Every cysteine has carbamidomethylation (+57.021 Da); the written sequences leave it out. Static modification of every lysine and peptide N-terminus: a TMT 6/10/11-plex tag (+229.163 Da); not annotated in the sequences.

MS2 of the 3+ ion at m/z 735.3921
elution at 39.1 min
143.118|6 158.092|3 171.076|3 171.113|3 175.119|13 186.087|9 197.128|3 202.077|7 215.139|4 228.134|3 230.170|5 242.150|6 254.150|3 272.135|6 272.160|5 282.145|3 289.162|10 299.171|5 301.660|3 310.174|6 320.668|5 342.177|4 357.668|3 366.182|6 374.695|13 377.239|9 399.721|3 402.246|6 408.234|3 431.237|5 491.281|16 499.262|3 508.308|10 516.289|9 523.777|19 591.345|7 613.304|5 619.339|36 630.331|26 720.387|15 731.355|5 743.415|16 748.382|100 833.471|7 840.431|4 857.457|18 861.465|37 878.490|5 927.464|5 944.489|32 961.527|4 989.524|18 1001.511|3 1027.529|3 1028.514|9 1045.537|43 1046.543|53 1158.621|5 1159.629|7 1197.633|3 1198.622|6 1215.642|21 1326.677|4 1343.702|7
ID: FNQELQGLTSNLNNLNR, high
Elemental formula: C91[13C]4H155N28[15N]O31; Explained intensity: 86%; Bond coverage: 16 of 16; Order not fixed by the main ion series: none
Fragment matches:
143.118,GL-CO internal
158.092,y1-NH3
171.113,GL internal
175.119,y1
186.087,QG internal
197.128,LT-H2O internal
215.139,LT internal
228.134,NL internal
230.170,intact tag
242.150,LQ internal
254.150,GLT-H2O internal
272.135,y2-NH3
272.160,GLT internal
289.162,y2
299.171,LQG internal
342.177,NLN internal
377.239,b1
402.246,y3
491.281,b2
499.262,y4-NH3
516.289,y4
591.345,a3
613.304,y5-NH3
619.339,b3
630.331,y5
720.387,y13-NH3^2
731.355,b4-NH3
743.415,y6
748.382,b4
833.471,a5
840.431,y7-NH3
857.457,y7
861.465,b5
927.464,y8-NH3
944.489,y8
961.527,a6
989.524,b6
1027.529,y9-H2O
1028.514,y9-NH3
1045.537,y9
1046.543,b7
1158.621,y10
1159.629,b8
1197.633,y11-H2O
1198.622,y11-NH3
1215.642,y11
1326.677,y12-NH3
1343.702,y12

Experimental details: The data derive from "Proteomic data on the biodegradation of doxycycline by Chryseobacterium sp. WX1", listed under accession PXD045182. Sample organism: Chryseobacterium sp. P567. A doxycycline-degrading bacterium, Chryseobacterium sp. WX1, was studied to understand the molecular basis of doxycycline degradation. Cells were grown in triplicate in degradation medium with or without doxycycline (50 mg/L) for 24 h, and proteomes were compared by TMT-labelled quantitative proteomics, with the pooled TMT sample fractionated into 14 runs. Conditions of this sample: strain: WX1; material: cells; time: 24 h; medium: doxycycline degradation medium. enzyme=trypsin. The mass spectrometer used was Orbitrap Exploris 480, with HCD as the fragmentation method.